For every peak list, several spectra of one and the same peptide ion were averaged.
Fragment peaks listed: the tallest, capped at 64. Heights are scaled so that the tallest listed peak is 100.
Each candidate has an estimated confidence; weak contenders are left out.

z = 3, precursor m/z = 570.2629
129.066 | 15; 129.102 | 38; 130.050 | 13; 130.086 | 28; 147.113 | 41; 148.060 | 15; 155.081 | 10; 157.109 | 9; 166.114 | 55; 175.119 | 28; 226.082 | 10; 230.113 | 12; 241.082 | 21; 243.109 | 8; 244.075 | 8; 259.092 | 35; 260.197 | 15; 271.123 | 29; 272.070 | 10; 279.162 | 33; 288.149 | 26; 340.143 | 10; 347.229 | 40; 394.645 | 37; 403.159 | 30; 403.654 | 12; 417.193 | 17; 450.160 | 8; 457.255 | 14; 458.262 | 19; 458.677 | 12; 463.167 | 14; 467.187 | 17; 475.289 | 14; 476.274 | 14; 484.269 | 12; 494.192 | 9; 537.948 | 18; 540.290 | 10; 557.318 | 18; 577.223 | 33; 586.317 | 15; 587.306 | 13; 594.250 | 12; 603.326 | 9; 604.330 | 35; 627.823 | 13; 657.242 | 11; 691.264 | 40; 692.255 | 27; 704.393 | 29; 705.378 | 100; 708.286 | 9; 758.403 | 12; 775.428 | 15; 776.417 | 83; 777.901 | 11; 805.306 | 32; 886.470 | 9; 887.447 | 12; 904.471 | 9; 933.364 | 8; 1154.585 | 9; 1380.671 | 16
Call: MREC[+57.0215]NNQATQQ[+0.9840]SLK
Match probability: 65%
Next best: MREC[+57.0215]NNQATQ[+0.9840]QSLK (30%)
The fragments leave the site open.
Protein: Phosphate starvation-inducible protein PsiF (psiF, P0AFM4); Residues: 77-90; Species: Escherichia coli
Labelled peaks (first sequence):
129.102	y1-H2O
130.086	y1-NH3
147.113	y1
230.113	int. TQ
243.109	int. NQ
260.197	y2
271.123	b2-NH3
288.149	b2
347.229	y3
394.645	b6-NH3++
403.159	b6++
403.654	b6++ M+1
417.193	b3
458.262	y4-H2O
458.677	b7-NH3++
467.187	b7++
476.274	y4
494.192	b8-NH3++
577.223	b4
586.317	y5-H2O
587.306	y5-NH3
604.330	y5
691.264	b5
692.255	b5 M+1
705.378	y6
758.403	y7-H2O
776.417	y7
805.306	b6
886.470	y8-H2O
887.447	y8-NH3
904.471	y8
933.364	b7

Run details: Source organism: Escherichia coli. Fragmentation used: HCD.